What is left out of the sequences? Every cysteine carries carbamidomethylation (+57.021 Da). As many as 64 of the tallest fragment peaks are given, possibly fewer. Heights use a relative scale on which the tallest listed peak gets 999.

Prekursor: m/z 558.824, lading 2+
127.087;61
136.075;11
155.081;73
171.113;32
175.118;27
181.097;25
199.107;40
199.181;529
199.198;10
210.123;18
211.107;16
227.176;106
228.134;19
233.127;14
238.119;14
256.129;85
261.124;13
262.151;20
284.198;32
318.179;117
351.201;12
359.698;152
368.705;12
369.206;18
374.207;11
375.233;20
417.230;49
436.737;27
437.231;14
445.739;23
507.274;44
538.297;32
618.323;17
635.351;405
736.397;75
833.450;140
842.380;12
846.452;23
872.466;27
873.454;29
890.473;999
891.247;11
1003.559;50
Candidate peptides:
1. LIGPTPYLSR (very high, 99%)
Explained intensity: 95%
Bonds covered: 9 of 9
Neutral mass: 1115.633 Da
Order not fixed by the main ion series: none
Labelled peaks:
mz,ion
127.087,GP-CO internal
136.075,Imm-Y
155.081,GP internal
171.113,IG internal
175.118,y1
181.097,PT-H2O internal
199.107,PT internal
199.181,a2
227.176,b2
233.127,PY-CO internal
238.119,GPT-H2O internal
256.129,GPT internal
261.124,PY internal
262.151,y2
284.198,b3
318.179,y5++
359.698,y6-H2O++
368.705,y6++
374.207,PYL internal
375.233,y3
417.230,y7++
436.737,y8-H2O++
437.231,y8-NH3++
445.739,y8++
538.297,y4
618.323,y5-NH3
635.351,y5
736.397,y6
833.450,y7
872.466,y8-H2O
873.454,y8-NH3
890.473,y8
1003.559,y9

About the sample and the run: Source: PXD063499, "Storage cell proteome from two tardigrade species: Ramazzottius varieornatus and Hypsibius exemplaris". The study covers Ramazzottius varieornatus and Hypsibius exemplaris. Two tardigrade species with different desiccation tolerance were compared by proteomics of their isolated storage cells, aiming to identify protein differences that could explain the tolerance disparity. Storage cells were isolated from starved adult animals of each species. Conditions of this sample: material: storage cells; treatment: starved 48 h. Protease used: trypsin. Peptides were fragmented with HCD and the spectra were recorded on Orbitrap Exploris 480.